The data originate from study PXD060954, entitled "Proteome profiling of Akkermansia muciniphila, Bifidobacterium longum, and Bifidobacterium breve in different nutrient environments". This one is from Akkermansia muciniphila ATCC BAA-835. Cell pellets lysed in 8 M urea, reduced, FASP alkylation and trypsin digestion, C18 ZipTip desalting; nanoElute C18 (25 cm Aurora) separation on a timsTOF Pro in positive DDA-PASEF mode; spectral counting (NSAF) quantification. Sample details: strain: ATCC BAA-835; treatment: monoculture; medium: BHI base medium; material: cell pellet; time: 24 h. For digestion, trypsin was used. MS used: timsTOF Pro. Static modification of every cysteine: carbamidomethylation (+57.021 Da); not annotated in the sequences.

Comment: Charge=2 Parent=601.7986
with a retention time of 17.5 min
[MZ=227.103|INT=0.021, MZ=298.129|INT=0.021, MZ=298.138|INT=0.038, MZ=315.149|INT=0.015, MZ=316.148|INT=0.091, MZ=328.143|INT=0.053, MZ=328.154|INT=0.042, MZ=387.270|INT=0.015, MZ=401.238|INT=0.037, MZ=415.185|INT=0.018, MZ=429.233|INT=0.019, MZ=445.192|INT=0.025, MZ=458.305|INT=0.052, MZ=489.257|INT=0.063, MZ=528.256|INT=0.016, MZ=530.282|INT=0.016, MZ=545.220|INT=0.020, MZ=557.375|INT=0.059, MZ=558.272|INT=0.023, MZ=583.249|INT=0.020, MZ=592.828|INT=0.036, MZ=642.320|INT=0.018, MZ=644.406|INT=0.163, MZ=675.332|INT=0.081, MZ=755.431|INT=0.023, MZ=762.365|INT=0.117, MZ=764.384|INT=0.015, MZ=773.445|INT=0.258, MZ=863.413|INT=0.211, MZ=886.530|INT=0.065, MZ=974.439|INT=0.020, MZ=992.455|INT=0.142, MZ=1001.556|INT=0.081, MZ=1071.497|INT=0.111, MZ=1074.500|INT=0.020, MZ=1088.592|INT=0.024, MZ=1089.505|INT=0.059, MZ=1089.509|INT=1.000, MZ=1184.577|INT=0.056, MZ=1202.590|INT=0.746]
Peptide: IPETSWWQR [99%]
Monoisotopic mass: 1201.5880 Da; Precursor mass error: -4.5 ppm; Share of listed intensity explained: 64%; Measured neutral mass: 1201.583 Da; Stretches of unproven order: W7-R9
Fragment assignments: 489.26 y3, 675.33 y4, 762.37 y5, 863.41 y6, 992.46 y7, 1089.51 y8, 974.44 y7-H2O, 1071.50 y8-H2O, 1202.59 parent, 227.10 PE internal
Likely also present: LSDIESVAVIR (2+, m/z 601.34): 316.15 b3, 387.27 y3, 429.23 b4, 458.31 y4, 557.38 y5, 558.27 b5, 644.41 y6, 773.45 y7, 886.53 y8, 1001.56 y9, 1088.59 y10